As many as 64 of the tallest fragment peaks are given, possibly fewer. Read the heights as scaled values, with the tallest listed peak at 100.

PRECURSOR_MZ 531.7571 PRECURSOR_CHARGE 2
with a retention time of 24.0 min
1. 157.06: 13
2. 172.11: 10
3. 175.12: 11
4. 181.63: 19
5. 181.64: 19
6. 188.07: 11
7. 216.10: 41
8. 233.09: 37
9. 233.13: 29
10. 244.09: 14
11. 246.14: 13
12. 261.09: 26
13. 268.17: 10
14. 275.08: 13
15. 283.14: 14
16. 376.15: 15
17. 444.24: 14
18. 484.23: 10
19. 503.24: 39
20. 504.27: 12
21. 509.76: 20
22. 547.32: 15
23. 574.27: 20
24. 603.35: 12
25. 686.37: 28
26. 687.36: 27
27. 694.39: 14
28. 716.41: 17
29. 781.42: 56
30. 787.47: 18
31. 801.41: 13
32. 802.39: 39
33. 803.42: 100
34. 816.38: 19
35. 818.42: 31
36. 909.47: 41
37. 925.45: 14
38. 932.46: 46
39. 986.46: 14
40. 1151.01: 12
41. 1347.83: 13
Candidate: M(ox)IDLAPAC(cam)R (confidence 99%)
Modifications: oxidation on M1 and carbamidomethylation on C8
Chemical formula: C43H75N13O14S2
Calculated mass: 1061.4998 Da
Precursor error: -0.1 ppm
Explained intensity: 19%
From protein: Nitrogen permease reactivator protein (NPR1, P22211)
Protein positions: 722-730
Protein's organism: Saccharomyces cerevisiae
Order not fixed by the main ion series: M1-I2, P6-C8
Annotated peaks: 503.24 y4, 802.39 y7, 233.13 a2, 687.36 y6, 574.27 y5, 376.15 b3, 175.12 y1

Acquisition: The sample material stems from Saccharomyces cerevisiae. Conditions of this sample: strain: BY4741; material: isolated vacuoles; genotype: vps35 deletion; time: stationary phase. Proteins were subjected to digestion with trypsin. Measured on Orbitrap Eclipse (HCD).